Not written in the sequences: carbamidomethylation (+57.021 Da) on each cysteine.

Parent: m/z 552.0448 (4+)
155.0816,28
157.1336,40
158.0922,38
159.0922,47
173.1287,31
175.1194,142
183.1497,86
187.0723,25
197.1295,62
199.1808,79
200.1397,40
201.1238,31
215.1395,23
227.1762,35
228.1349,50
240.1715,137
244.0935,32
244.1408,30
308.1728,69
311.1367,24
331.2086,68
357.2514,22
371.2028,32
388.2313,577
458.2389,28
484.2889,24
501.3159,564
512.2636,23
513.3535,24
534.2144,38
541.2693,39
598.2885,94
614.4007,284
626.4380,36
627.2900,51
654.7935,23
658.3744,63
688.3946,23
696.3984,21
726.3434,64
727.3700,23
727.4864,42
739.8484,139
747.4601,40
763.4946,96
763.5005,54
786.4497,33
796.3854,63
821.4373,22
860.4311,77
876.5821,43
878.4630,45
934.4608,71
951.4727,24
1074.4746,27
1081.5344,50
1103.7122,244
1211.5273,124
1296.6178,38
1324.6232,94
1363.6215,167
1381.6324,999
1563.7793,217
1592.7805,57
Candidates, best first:
1) IGHGFDVHAFGGEGPIIIGGVR | 0.99
Modifications: none; Theoretical neutral mass: 2204.1491 Da; Bonds covered: 14 of 21; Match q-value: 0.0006; Source protein: 2-C-methyl-D-erythritol 2,4-cyclodiphosphate synthase (ispF, A0A7H8UDI0); Position in protein: 3-24; Order not shown by the fragments: I1-H3, G4-F5, V7-A9, G20-V21
Peaks accounted for: 175.1194 = y1, 331.2086 = y3, 388.2313 = y4, 501.3159 = y5, 614.4007 = y6, 727.4864 = y7, 308.1728 = b3, 512.2636 = b5, 627.2900 = b6, 934.4608 = b9, 1081.5344 = b10, 541.2693 = b10^2, 598.2885 = b12^2, 1324.6232 = b13, 1381.6324 = b14, 739.8484 = b15^2, 796.3854 = b16^2, 158.0922 = y1-17, 371.2028 = y4-17, 484.2889 = y5-17, 1363.6215 = b14-18, 1296.6178 = a13, 155.0816 = internal GP, 187.0723 = internal GE, 199.1808 = internal II-28, 227.1762 = internal II, 228.1349 = internal IGG, 244.0935 = internal GGE

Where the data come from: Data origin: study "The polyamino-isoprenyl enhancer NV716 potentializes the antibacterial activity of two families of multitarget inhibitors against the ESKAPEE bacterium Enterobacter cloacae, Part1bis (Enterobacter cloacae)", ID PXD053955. The sample under study is from Enterobacter cloacae. The sample: strain: ATCC 23355; material: cell lysate; extract: streptavidin enrichment of click-labelled proteins. Peptides were produced with trypsin as the protease. The mass spectrometer used for acquisition was Q Exactive Plus. Fragments with a clear isotope pattern were recalculated as singly charged ions.